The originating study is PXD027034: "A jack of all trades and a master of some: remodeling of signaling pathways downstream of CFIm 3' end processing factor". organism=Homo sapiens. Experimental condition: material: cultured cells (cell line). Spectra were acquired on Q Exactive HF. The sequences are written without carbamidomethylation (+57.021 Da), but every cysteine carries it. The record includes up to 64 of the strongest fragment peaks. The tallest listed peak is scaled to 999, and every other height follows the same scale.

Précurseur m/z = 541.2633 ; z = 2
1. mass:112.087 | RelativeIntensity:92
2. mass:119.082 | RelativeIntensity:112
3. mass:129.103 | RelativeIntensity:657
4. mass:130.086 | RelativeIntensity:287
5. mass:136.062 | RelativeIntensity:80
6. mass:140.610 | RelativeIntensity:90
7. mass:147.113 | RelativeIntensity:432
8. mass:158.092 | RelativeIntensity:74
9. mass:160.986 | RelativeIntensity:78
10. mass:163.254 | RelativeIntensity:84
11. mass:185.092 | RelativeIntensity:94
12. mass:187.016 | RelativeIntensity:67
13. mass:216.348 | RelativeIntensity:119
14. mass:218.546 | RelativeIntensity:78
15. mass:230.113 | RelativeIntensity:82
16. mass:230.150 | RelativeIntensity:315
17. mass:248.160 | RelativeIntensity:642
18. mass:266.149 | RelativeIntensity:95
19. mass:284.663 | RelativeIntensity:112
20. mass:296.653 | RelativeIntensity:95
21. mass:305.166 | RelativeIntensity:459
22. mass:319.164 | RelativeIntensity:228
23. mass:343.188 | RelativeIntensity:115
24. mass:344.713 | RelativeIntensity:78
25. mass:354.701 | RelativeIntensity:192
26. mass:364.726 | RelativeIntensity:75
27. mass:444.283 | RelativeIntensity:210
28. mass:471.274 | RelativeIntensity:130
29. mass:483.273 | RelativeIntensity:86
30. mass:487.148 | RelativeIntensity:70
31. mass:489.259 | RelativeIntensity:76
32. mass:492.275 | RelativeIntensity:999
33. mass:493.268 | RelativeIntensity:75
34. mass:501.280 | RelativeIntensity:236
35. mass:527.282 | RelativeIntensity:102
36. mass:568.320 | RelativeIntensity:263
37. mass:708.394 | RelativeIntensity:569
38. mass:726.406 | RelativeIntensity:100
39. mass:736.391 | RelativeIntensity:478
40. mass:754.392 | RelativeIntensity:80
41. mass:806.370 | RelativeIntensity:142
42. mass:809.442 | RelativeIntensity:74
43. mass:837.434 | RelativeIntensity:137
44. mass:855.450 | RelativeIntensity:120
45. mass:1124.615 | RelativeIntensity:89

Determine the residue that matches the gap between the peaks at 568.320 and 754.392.
A residue mass of 186.079, that of tryptophan (W), matches the observed gap of 186.072.

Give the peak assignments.
y1 +K 147.113, b5 568.320, b5(2+) 284.663, b6 +W 754.392, y1-H2O 129.103, y1-NH3 130.086, y2-H3PO4 230.150, b6-H2O 736.391, b7-H3PO4 837.434, a6 726.406, parent-H3PO4(2+) 492.275, imm R-NH3 112.087

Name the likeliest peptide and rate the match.
RADKPWT[+79.9663]K (99%)

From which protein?
Phosphatase and actin regulator 4 (PHACTR4, Q8IZ21), residues 659 to 666.

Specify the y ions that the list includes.
y1.

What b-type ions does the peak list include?
b5 and b6.